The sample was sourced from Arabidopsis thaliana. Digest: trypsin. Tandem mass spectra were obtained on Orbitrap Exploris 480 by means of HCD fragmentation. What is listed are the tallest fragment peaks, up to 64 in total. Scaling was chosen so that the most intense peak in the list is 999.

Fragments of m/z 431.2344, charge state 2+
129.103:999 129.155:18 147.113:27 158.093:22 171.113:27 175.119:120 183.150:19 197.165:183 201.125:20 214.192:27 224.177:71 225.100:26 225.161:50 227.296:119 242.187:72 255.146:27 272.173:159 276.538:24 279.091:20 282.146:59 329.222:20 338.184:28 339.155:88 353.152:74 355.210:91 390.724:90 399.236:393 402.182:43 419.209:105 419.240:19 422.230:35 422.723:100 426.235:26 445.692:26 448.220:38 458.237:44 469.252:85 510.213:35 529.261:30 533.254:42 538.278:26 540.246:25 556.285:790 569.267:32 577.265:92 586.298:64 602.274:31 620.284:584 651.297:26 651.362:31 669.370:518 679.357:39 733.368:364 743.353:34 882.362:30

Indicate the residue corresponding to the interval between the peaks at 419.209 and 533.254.
Observed 114.045, residue mass 114.043, matched to asparagine (N).

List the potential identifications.
KLSNPM[Oxidation]R
Reliability: probable, 95%

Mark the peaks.
mz,ion
158.09,y1-NH3
175.12,y1
214.19,a2
224.18,b2-H2O
225.16,b2-NH3
242.19,b2
329.22,b3
355.21,y3-CH4SO
399.24,prec-CH4SO^2
402.18,y3-NH3
419.21,y3
422.23,prec-H2O^2
422.72,prec-NH3^2
426.24,b4-NH3
469.25,y4-CH4SO
533.25,y4
556.29,y5-CH4SO
602.27,y5-H2O
620.28,y5
669.37,y6-CH4SO
733.37,y6